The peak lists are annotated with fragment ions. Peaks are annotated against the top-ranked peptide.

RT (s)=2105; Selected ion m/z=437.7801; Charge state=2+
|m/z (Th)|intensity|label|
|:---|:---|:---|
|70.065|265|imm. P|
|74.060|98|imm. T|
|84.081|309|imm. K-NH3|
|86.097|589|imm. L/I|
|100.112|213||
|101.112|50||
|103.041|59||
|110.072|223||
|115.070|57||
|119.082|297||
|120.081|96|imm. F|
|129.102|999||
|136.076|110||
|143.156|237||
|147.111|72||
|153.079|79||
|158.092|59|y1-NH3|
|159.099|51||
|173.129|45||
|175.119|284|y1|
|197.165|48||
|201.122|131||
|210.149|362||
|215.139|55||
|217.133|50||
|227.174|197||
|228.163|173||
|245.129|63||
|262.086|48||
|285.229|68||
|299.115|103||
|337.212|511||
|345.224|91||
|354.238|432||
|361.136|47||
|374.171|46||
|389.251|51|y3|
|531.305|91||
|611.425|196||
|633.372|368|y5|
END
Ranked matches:
  KIPFTIR | 45%
  KIPFTLR | 45%
Precursor neutral mass: 873.546 Da

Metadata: Recorded for this sample: organism: Physcomitrella patens. Proteins were digested with trypsin. Data acquired on Q Exactive.